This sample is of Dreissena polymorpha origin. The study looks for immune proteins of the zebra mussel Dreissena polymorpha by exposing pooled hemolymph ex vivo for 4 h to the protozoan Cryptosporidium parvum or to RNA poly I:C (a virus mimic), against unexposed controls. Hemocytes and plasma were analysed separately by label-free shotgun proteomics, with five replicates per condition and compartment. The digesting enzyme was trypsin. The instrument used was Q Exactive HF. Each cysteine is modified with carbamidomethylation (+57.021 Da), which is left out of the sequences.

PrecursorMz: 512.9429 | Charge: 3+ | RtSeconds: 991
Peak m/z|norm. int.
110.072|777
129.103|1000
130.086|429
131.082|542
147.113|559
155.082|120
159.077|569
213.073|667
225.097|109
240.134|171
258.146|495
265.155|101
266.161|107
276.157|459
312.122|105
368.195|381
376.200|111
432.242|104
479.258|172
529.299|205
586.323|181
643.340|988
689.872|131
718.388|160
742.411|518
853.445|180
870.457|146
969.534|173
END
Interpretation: TGGSHKVQVGGPGVEK, probability 99%
Modifications: none; Chemical formula: C65H109N21O22; Calculated mass: 1535.8056 Da; Precursor error: +0.8 ppm; Bond coverage: 11 of 15; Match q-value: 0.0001; Neutral mass: 1535.807 Da; Stretches of unproven order: G3-K6, G13-V14
Marked peaks: 110.07 is imm. H; 129.10 is y1-H2O; 130.09 is y1-NH3; 131.08 is a2; 147.11 is y1; 155.08 is internal GP; 159.08 is b2; 225.10 is internal SH; 258.15 is y2-H2O; 265.16 is y5^2; 266.16 is internal HK; 276.16 is y2; 432.24 is y4; 479.26 is y15^3; 529.30 is y5; 586.32 is y6; 643.34 is y7; 689.87 is y14^2; 718.39 is y15^2; 742.41 is y8; 853.45 is y9-NH3; 870.46 is y9; 969.53 is y10